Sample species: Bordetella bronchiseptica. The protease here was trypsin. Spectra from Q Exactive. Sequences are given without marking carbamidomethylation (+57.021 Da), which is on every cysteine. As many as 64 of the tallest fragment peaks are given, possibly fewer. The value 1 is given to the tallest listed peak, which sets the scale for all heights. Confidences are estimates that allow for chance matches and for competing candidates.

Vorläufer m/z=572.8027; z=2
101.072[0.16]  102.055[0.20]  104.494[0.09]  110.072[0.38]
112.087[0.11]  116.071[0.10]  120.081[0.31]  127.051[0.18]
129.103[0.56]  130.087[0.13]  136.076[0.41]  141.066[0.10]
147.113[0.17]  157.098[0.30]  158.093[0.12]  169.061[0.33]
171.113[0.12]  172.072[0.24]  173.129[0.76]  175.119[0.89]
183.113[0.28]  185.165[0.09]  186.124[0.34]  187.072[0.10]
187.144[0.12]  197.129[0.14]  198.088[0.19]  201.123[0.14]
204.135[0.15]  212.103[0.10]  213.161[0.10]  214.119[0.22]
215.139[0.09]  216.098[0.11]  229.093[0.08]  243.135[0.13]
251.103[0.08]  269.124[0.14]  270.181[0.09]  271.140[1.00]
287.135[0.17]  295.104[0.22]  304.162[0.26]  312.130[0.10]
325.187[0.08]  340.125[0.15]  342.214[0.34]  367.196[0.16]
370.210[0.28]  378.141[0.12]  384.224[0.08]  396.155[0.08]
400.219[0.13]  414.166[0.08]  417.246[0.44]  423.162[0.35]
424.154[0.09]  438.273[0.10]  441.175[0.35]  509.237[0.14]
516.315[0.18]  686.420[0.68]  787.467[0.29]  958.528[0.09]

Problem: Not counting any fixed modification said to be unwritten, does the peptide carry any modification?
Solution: No, none to report.

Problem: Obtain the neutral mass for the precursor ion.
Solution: Applying (m/z − 1.00728) × 2 yields 1143.591 Da.

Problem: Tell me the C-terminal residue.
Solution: Arginine, symbol R.

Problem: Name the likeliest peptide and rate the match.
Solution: EGGNTLGVIER (prob. 0.99)

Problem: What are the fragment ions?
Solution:
m/z 175.119: y1
m/z 304.162: y2
m/z 417.246: y3
m/z 516.315: y4
m/z 686.420: y6
m/z 787.467: y7
m/z 958.528: y9
m/z 187.072: b2
m/z 158.093: y1-17
m/z 287.135: y2-17
m/z 400.219: y3-17
m/z 169.061: b2-18
m/z 340.125: b4-18
m/z 441.175: b5-18
m/z 102.055: a1
m/z 216.098: a3
m/z 229.093: internal GGN
m/z 270.181: internal LGV
m/z 112.087: R-17 immonium